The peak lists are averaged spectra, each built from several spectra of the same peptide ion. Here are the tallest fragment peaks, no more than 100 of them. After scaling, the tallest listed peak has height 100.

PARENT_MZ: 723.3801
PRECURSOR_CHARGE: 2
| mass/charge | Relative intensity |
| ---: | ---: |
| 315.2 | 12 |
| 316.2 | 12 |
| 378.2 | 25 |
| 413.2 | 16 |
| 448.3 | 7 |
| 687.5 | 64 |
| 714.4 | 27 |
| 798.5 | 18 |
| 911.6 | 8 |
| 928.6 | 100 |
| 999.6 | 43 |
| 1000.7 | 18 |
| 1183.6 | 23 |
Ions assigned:
  315.2 b3-H2O+
  687.5 y6+
  714.4 parent-H2O++
  798.5 y7-NH3+
  911.6 y8-NH3+
  928.6 y8+
  999.6 y9+
  1000.7 y9+ iso1
  1183.6 b11-NH3+
Peptide call: MSNNALQTIINAR
How sure: very likely
Modified residues: none
Molecular formula: C59H104N20O20S
Monoisotopic mass: 1444.7456 Da
Explained intensity: 84%
Bonds covered: 3 of 12
Protein: Cytosine deaminase (codA, P25524)
Position in protein: 1-13
Species: Escherichia coli

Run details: This sample is of Escherichia coli origin. Fragmentation type: HCD. Fragment tolerance: 0.5 m/z.